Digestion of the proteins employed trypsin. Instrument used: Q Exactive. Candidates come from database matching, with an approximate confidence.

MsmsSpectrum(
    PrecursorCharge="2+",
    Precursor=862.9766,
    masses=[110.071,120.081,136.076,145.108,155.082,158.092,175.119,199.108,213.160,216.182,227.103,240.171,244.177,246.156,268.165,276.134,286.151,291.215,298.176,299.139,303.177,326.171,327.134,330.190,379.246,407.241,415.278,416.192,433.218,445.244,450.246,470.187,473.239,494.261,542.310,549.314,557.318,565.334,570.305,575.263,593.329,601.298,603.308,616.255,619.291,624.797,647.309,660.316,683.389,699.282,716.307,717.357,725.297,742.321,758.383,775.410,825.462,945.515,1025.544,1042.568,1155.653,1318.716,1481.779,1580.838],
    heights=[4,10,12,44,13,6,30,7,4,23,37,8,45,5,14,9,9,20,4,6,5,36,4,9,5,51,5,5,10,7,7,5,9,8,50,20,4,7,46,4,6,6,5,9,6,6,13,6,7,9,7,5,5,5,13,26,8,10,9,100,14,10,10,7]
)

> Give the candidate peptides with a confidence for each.
(+144.10)-VYYLPGIPEVFQR (0.99)

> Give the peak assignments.
120.081  immonium F
136.076  immonium Y
145.108  cleaved tag
155.082  PG internal
158.092  y1-NH3
175.119  y1
199.108  PE-CO internal
216.182  a1
227.103  PE internal
244.177  b1
268.165  LPG internal
276.134  FQ internal
286.151  y2-NH3
299.139  YY-CO internal
303.177  y2
326.171  PEV internal
327.134  YY internal
379.246  a2
407.241  b2
433.218  y3-NH3
450.246  y3
473.239  PEVF internal
494.261  PGIPE internal
542.310  a3
549.314  y4
570.305  b3
593.329  PGIPEV internal
601.298  PEVFQ internal
683.389  b4
758.383  y6-NH3
775.410  y6
945.515  y8
1025.544  y9-NH3
1042.568  y9
1155.653  y10
1318.716  y11
1481.779  y12

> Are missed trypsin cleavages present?
No missed cleavages.

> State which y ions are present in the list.
y1, y2, y3, y4, y6, y8, y9, y10, y11 and y12.

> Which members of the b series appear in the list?
b1, b2, b3 and b4.

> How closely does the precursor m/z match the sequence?
Error -1.9 ppm vs. calculated m/z 862.9782.